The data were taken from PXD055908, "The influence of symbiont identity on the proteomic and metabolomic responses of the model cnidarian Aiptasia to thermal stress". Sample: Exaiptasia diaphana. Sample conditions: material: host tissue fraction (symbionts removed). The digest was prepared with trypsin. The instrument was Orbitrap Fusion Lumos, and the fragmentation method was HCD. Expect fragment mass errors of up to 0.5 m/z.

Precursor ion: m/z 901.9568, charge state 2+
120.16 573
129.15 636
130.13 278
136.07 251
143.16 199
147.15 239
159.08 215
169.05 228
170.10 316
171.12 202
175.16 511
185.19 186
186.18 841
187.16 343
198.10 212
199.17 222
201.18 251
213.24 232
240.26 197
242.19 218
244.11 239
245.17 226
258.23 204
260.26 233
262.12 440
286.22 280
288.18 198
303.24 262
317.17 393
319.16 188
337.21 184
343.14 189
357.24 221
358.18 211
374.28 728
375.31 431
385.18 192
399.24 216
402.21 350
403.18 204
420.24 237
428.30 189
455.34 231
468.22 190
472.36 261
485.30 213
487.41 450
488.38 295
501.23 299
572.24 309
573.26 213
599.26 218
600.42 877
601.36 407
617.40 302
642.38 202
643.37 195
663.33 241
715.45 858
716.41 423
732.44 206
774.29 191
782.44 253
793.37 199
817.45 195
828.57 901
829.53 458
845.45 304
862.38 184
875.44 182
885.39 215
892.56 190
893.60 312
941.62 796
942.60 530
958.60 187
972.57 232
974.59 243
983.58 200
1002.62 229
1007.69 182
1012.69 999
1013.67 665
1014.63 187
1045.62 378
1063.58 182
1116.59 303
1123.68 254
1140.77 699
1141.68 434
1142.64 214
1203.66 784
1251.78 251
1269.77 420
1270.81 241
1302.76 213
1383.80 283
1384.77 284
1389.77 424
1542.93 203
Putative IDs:
- [Carbamidomethyl]-GM[Oxidation]GTNEQALIDIIAQR, 0.80
- none of these, 0.20
Neutral mass: 1801.899 Da
Annotation:
| m/z | ion |
|---|---|
| 175.16 | y1 |
| 303.24 | y2 |
| 374.28 | y3 |
| 487.41 | y4 |
| 600.42 | y5 |
| 715.45 | y6 |
| 828.57 | y7 |
| 941.62 | y8 |
| 1012.69 | y9 |
| 1140.77 | y10 |
| 1269.77 | y11 |
| 1383.80 | y12 |
| 262.12 | b2 |
| 319.16 | b3 |
| 420.24 | b4 |
| 663.33 | b6 |
| 862.38 | b8 |
| 1203.66 | b11 |
| 286.22 | y2-NH3 |
| 357.24 | y3-NH3 |
| 1123.68 | y10-NH3 |
| 1251.78 | y11-H2O |
| 244.11 | b2-H2O |
| 402.21 | b4-H2O |
| 774.29 | b7-NH3 |
| 601.36 | y5 13C |
| 716.41 | y6 13C |
| 829.53 | y7 13C |
| 942.60 | y8 13C |
| 1013.67 | y9 13C |
| 1141.68 | y10 13C |
| 1270.81 | y11 13C |
| 1384.77 | y12 13C |